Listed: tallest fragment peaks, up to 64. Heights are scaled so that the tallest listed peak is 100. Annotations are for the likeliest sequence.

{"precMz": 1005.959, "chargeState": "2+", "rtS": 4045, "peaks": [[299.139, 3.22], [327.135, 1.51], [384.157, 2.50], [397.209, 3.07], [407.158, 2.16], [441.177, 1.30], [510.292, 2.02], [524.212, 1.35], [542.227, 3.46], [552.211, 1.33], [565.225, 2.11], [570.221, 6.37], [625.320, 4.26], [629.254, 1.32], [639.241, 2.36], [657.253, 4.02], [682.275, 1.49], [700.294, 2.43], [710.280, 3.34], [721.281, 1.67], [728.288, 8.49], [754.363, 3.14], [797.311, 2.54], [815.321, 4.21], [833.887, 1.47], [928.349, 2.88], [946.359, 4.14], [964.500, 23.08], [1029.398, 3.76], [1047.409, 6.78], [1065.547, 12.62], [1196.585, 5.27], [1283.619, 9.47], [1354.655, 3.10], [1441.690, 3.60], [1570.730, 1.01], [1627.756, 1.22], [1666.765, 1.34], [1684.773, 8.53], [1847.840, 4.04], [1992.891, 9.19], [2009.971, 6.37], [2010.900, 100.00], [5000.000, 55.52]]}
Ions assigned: y3 +YSK at 397.209, y4 +L at 510.292, y5 +D at 625.320, y6 +E at 754.363, y8 +PL at 964.500, y9 +T at 1065.547, y10 +M at 1196.585, y11 +S at 1283.619, y12 +A at 1354.655, y13 +S at 1441.690, y14 +E at 1570.730, y15 +G at 1627.756, y16 +G at 1684.773, y17 +Y at 1847.840, b2 +YY at 327.135, b3 +G at 384.157, b4 +G at 441.177, b5 +E at 570.221, b6 +S at 657.253, b7 +A at 728.288, b8 +S at 815.321, b9 +M at 946.359, b10 +T at 1047.409, y16-H2O at 1666.765, y16-H2O++ at 833.887, b5-H2O at 552.211, b6-H2O at 639.241, b7-H2O at 710.280, b8-H2O at 797.311, b9-H2O at 928.349, b10-H2O at 1029.398, a2 at 299.139, a5 at 542.227, a6 at 629.254, a7 at 700.294, precursor at 2010.900, internal YGGE at 407.158
Candidate sequences:
* YYGGESASMTPLEDLYSK - high, 99%
PTMs: none | Molecular formula: C89H131N19O32S | Monoisotopic mass: 2009.8928 Da | Explained intensity: 77% | Bonds covered: 14 of 17 | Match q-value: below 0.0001 | Observed mass: 2009.903 Da | Order not fixed by the main ion series: P11-L12, Y16-K18

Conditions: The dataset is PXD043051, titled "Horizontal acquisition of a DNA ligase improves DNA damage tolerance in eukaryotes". The specimen is from Adineta vaga. Conditions of this sample: material: whole animal soluble protein extract. Protease used: trypsin. Spectra from timsTOF Pro.